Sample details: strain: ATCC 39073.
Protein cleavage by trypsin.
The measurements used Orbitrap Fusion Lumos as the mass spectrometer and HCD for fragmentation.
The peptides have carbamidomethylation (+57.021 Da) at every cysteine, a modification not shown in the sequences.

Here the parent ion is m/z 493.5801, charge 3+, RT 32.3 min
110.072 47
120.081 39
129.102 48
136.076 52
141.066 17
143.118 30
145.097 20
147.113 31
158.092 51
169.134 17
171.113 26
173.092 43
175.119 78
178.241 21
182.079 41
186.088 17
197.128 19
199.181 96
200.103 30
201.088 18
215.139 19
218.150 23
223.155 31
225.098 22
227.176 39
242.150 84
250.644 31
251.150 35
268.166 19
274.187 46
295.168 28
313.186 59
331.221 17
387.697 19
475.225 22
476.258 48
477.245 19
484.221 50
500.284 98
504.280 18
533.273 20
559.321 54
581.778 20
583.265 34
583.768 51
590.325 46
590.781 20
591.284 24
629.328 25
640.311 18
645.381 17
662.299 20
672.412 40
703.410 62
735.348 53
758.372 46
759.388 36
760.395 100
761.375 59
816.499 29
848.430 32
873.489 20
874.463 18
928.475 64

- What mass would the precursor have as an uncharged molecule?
  1477.718 Da. Working: subtract the proton mass 1.00728 from the m/z, then multiply by 3.

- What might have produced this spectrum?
  NAIDHGIEEPEVR - 99%

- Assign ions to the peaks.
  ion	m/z
imm(H)	110.072
a2	158.092
y1	175.119
b2	186.088
y4 2+	250.644
y2	274.187
y4	500.284
y9 2+	533.273
y10-H2O 2+	581.778
y10 2+	590.781
y10 2+ 13C	591.284
y5	629.328
y6	758.372
y8	928.475

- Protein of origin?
  Chemotaxis protein CheA (Moth_0742, Q2RKH9), residues 409 to 421 (other genes whose proteins hold it: 1).